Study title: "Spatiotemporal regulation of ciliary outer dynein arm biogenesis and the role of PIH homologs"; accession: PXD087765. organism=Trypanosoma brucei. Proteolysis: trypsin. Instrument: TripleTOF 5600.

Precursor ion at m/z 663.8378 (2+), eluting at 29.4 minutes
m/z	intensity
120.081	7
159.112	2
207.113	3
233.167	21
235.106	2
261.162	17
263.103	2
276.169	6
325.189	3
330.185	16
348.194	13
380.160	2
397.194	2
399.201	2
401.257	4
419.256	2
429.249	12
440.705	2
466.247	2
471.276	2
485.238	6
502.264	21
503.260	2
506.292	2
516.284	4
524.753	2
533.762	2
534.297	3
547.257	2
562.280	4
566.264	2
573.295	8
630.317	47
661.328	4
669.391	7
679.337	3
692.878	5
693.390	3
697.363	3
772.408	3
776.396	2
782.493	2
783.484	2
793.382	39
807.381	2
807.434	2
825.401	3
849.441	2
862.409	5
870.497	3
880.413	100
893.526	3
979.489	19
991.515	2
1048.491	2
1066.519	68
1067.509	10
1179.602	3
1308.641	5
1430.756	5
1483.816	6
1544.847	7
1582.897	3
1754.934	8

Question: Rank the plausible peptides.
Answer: FLSVSYGAPETR
Match confidence: near certain

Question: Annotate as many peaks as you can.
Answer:
m/z 880.413: y(8)+
m/z 1066.519: y(10)+
m/z 630.317: y(6)+
m/z 793.382: y(7)+
m/z 233.167: a(2)+
m/z 502.264: y(4)+
m/z 979.489: y(9)+
m/z 261.162: b(2)+
m/z 330.185: b(3)-H2O+
m/z 348.194: b(3)+
m/z 429.249: b(4)-H2O+
m/z 1067.509: y(10)+ isotope
m/z 573.295: y(5)+
m/z 120.081: Imm-F
m/z 485.238: y(4)-NH3+
m/z 276.169: y(2)+
m/z 862.409: y(8)-H2O+
m/z 516.284: b(5)-H2O+
m/z 825.401: b(8)+
m/z 534.297: b(5)+
m/z 679.337: b(6)-H2O+
m/z 1179.602: y(11)+
m/z 697.363: b(6)+
m/z 533.762: y(10)++
m/z 1048.491: y(10)-H2O+
m/z 506.292: a(5)+
m/z 807.381: b(8)-H2O+
m/z 524.753: y(10)-H2O++
m/z 397.194: y(7)++
m/z 503.260: y(4)+ isotope
m/z 440.705: y(8)++

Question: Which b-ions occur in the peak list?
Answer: b2, b3, b5, b6 and b8.

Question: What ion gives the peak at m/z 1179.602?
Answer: That's y(11)+ at m/z 1179.602, in other words the last 11 residues (LSVSYGAPETR), charge 1+.

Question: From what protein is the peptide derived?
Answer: Methyltransferase domain-containing protein (Tb07.21H15.580, Q57XQ9), residues 157 to 168.

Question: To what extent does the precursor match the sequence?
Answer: The error is -0.4 ppm relative to the theoretical m/z of 663.8381.